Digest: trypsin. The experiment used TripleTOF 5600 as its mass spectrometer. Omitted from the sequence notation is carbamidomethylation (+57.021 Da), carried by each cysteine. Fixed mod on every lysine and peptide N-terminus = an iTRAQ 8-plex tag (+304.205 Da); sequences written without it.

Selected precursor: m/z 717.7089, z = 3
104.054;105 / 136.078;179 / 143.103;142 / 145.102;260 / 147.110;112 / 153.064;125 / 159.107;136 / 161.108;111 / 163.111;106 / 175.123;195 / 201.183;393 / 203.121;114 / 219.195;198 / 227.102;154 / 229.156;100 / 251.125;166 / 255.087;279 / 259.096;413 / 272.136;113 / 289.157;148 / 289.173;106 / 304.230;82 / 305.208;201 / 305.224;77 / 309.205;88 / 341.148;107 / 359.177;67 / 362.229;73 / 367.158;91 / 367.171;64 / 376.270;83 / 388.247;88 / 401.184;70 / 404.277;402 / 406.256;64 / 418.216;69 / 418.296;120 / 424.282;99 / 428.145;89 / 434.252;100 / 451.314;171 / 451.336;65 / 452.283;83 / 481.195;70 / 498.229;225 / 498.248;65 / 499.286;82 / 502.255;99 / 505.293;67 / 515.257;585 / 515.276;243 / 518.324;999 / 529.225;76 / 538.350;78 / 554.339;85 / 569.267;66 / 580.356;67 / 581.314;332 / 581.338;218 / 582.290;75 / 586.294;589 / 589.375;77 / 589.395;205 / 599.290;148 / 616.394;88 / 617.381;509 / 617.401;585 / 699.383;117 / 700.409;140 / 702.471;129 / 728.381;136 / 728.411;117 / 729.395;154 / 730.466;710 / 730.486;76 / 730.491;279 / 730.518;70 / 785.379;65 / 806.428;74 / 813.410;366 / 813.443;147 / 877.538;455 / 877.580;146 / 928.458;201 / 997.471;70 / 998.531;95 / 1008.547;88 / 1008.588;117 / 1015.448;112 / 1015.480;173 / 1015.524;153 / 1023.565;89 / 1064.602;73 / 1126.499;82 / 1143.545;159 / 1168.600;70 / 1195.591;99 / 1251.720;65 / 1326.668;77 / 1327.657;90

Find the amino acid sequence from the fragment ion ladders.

The precursor is at m/z 717.7089, its charge is 3+, and its neutral mass is 2150.105 Da.

y series from the C-terminal end, starting value H2O + H+ (19.018):
y2 289.157: +270.139 = a gap (could be N + R, in either order)
y4 515.257: +226.100 = a gap (could be E + P, in either order)
y5 586.294: +71.037 = A
y6 699.383: +113.089 = L/I
y ion 813.410: +114.027 = a mass that would fit N, or G + G
y ion 1015.480: +202.070 = a gap (could be A + M, or D + S, in either order)
y ion 1143.545: +128.065 = Q
Last y -> MH+ (whole peptide): 1007.57 = a gap of unknown composition

b ions, from the N-terminus, starting at a proton (1.007):
b1 404.277: +403.270 = V with the terminal +304.21
b2 518.324: +114.047 = N
b3 617.401: +99.077 = V
b4 730.486: +113.085 = L/I
b5 877.538: +147.052 = F
b6 1008.588: +131.050 = M

So far the sequence reads VNVLFMQ<gap 202.070><gap 114.027>LA<gap 226.100><gap 270.139>, with masses in place of the unread parts. Each L may be isoleucine.

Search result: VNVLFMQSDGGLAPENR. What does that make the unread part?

The gap of 202.070 is SD, calculated 202.059.
The gap of 114.027 is GG, calculated 114.043.
The gap of 226.100 is PE, calculated 226.095.
The gap of 270.139 is NR, calculated 270.144.
Peptide mass: 2150.110 Da (calculated).

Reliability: 99%
Peak annotations: 289.157 [y2], 515.257 [y4], 586.294 [y5], 699.383 [y6], 813.410 [y8], 928.458 [y9], 1015.480 [y10], 1143.545 [y11], 404.277 [b1], 518.324 [b2], 617.401 [b3], 730.486 [b4], 877.538 [b5], 1008.588 [b6], 272.136 [y2-NH3], 401.184 [y3-NH3], 498.229 [y4-NH3], 569.267 [y5-NH3], 997.471 [y10-H2O], 1126.499 [y11-NH3], 589.395 [a3], 341.148 [int. PEN], 104.054 [imm. M]